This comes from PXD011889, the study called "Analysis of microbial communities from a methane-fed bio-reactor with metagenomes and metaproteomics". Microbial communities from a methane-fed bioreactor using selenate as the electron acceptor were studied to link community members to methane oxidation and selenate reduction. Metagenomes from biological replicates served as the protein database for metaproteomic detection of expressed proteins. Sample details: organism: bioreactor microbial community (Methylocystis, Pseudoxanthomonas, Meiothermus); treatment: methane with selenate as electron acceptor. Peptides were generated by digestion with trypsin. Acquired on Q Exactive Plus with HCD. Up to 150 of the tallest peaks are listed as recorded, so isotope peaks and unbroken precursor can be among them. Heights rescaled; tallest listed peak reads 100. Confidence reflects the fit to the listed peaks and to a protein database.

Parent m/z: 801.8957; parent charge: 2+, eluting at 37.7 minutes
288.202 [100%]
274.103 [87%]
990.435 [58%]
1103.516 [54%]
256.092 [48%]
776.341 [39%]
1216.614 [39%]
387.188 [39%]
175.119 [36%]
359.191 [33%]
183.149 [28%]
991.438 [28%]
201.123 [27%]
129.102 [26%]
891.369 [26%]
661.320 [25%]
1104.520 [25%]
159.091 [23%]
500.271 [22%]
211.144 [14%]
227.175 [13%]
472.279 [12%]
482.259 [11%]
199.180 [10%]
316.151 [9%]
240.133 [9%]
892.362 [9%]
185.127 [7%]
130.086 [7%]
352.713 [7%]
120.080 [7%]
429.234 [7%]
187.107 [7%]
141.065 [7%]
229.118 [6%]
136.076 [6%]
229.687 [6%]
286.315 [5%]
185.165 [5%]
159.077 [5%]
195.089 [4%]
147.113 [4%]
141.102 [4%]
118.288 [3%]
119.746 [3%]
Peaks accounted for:
141.065 → b2-H2O
159.077 → b2
175.119 → y1
199.180 → IL-CO internal
201.123 → DI-CO internal
227.175 → IL internal
229.118 → DI internal
256.092 → b3-H2O
274.103 → b3
288.202 → y2
316.151 → SDI internal
359.191 → a4
387.188 → b4
429.234 → SDIL internal
472.279 → a5
482.259 → b5-H2O
500.271 → b5
661.320 → y5
776.341 → y6
891.369 → y7
990.435 → y8
991.438 → y8+i
1103.516 → y9
1104.520 → y9+i
1216.614 → y10
Matches:
#1 ASDILIVDDEEDIR - confident, 99%
Formula: C67H111N17O28
Error: -1.0 ppm
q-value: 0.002